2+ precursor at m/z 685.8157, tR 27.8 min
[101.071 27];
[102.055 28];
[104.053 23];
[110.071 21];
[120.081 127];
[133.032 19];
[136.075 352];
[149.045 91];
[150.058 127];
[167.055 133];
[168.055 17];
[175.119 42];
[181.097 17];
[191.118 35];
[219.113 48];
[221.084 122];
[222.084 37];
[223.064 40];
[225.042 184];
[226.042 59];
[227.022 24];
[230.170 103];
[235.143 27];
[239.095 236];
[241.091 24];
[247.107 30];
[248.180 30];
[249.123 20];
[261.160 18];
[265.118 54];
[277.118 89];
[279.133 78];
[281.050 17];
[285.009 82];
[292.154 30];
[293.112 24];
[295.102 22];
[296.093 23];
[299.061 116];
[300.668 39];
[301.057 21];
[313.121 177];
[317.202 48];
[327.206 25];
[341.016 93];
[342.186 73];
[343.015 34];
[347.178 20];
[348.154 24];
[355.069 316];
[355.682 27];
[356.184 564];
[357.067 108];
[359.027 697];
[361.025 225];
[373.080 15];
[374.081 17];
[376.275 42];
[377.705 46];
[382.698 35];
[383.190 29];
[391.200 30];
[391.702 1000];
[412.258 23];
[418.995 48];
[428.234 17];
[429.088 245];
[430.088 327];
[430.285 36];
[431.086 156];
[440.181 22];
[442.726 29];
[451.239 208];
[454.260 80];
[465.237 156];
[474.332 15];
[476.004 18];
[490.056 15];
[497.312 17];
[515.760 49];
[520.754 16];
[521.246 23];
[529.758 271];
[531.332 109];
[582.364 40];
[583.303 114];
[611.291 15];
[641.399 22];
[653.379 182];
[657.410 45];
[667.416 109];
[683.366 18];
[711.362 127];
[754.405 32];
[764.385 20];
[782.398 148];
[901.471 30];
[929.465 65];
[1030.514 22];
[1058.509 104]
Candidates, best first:
1. [TMT6plex]-SHEQAFEYM [confident, 99%]
Mods: a TMT 6/10/11-plex tag on the N-terminus
Monoisotopic mass: 1369.6175 Da
Intensity explained: 43%
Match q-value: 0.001
Protein match: Enolase (eno, A0A6P1ZJP1)
Residues: 214-222
Observed mass: 1369.617 Da
Annotated peaks: y1 +M (150.058) | y2 +Y (313.121) | b1 +[TMT6plex]-S (317.202) | b2 +H (454.260) | b3 +E (583.303) | b4 +Q (711.362) | b4²⁺ (356.184) | b5 +A (782.398) | b5²⁺ (391.702) | b6 +F (929.465) | b6²⁺ (465.237) | b7 +E (1058.509) | b7²⁺ (529.758) | b8²⁺ +Y (611.291) | b4-H2O²⁺ (347.178) | b5-H2O (764.385) | b5-H2O²⁺ (382.698) | b5-NH3²⁺ (383.190) | b7-H2O²⁺ (520.754) | b7-NH3²⁺ (521.246) | a4 (683.366) | a5 (754.405) | a6 (901.471) | a7 (1030.514) | internal AFE (348.154) | internal FEY (440.181) | Q immonium (101.071) | E immonium (102.055) | M immonium (104.053) | H immonium (110.071) | F immonium (120.081) | Y immonium (136.075) | tag ion (230.170)

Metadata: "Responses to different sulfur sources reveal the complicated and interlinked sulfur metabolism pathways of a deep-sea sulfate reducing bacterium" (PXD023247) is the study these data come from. Material from Oceanidesulfovibrio marinus was analysed. Conditions of this sample: run type: fraction series; strain: CS1; material: cells. The proteins had been digested by trypsin. How were the spectra acquired? On Q Exactive Plus, using HCD.